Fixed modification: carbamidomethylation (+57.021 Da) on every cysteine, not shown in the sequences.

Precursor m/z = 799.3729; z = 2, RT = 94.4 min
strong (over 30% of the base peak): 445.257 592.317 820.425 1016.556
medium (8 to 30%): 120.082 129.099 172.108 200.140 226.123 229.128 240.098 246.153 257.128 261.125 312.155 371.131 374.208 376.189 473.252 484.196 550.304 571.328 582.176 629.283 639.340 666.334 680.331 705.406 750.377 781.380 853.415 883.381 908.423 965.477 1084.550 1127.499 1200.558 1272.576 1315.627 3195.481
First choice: IADS[Phospho]DPVDLFAQAR (prob. 0.90)
PTMs: phosphorylation on S4
Formula: C66H105N18O26P
Monoisotopic mass: 1596.7185 Da
Mass error: +8.0 ppm
Intensity explained: 58%
Backbone bonds with an ion: 7 of 13
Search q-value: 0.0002
Stretches of unproven order: I1-D5, P6-V7, A13-R14
Annotation:
y2	246.153
y3	374.208
y4	445.257
y5	592.317
y6	705.406
y7	820.425
y9	1016.556
b5	582.176
y2-NH3	229.128
y12-H3PO4	1315.627
b5-H3PO4	484.196
b7-H3PO4	680.331
b9-H3PO4	908.423
p-H3PO4^2	750.377
internal DPV	312.155
imm(F)	120.082

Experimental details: Sample conditions: organism: Hordeum vulgare; strain: Golden Promise; material: embryo; extract: phosphopeptide enrichment (HAMMOC, titania). Proteins were cut into peptides with trypsin. The mass spectrometer was TripleTOF 5600.